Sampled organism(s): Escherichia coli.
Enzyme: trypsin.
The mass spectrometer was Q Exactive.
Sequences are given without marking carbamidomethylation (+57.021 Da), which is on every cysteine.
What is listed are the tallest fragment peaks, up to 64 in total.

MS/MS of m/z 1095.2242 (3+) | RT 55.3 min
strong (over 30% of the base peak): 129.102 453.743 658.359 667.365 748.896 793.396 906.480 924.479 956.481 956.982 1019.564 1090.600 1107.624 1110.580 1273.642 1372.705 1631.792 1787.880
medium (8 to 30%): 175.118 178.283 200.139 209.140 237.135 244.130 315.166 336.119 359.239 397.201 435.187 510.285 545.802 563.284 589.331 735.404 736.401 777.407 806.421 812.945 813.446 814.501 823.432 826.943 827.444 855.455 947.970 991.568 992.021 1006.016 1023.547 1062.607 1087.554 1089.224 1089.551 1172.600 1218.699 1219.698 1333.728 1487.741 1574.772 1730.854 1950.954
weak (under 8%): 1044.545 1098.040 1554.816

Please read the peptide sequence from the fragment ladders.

The precursor is at m/z 1095.2242, its charge is 3+, and its neutral mass is 3282.651 Da.

From the C-terminus, the y series, with water plus one proton (19.018) as its origin:
y1 175.118: +156.100 = R
y3 359.239: +184.121 = possibly A + L/I
y5 589.331: +230.092 = possibly E + T, or M + V
y6 736.401: +147.070 = F
y7 823.432: +87.031 = S
y8 924.479: +101.047 = T
y9 1023.547: +99.068 = V
y10 1110.580: +87.033 = S
y11 1273.642: +163.062 = Y
y12 1372.705: +99.063 = V
y13 1487.741: +115.036 = D
y14 1574.772: +87.031 = S
y15 1631.792: +57.020 = G
y16 1730.854: +99.062 = V
y17 1787.880: +57.026 = G
y18 1950.954: +163.074 = Y
Mass difference, last y ion to MH+: 1332.70 = a gap (residues unknown)

Take a proton (1.007) as the start and read the b series from the N-terminus:
b2 237.135: +236.128 = possibly H + V
b ion 793.396: +556.261 = a gap (residues unknown)
b ion 906.480: +113.084 = L/I
b ion 1019.564: +113.084 = L/I
b ion 1090.600: +71.036 = A
b ion 1218.699: +128.099 = K
b ion 1333.728: +115.029 = D

Partial sequence: {236.128}{556.261}LLAKDYGVGSDVYSVTSF{230.092}{184.121}R. Read L as L or I.

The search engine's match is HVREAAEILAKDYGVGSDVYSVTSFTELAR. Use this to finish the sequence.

236.128: HV, 236.127 by calculation
556.261: REAAE, 556.261 by calculation
230.092: TE, 230.090 by calculation
184.121: LA, 184.121 by calculation
The peptide's calculated mass is 3282.652 Da.

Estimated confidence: 99%
Marked peaks: y1+ at 175.118, AK internal at 200.139, a2+ at 209.140, b2+ at 237.135, KD internal at 244.130, AKD internal at 315.166, DYG internal at 336.119, y3+ at 359.239, b7++ at 397.201, DYGV internal at 435.187, b8++ at 453.743, b9++ at 510.285, b10++ at 545.802, y5+ at 589.331, b12-H2O++ at 658.359, b12++ at 667.365, y6+ at 736.401, b13++ at 748.896, b14++ at 777.407, b7+ at 793.396, y7+ at 823.432, b15++ at 826.943, b15++ iso1 at 827.444, b16++ at 855.455, b8+ at 906.480, y8+ at 924.479, b18-NH3++ at 947.970, b18++ at 956.481, b18++ iso1 at 956.982, a9+ at 991.568, b19++ at 1006.016, b9+ at 1019.564, y9+ at 1023.547, a10+ at 1062.607, b20++ at 1087.554, prec-H2O+++ at 1089.224, prec-NH3+++ at 1089.551, b10+ at 1090.600, y10+ at 1110.580, b11+ at 1218.699, b11+ iso1 at 1219.698, y11+ at 1273.642, b12+ at 1333.728, y12+ at 1372.705, y13+ at 1487.741, y14+ at 1574.772, y15+ at 1631.792, y16+ at 1730.854, y17+ at 1787.880, y18+ at 1950.954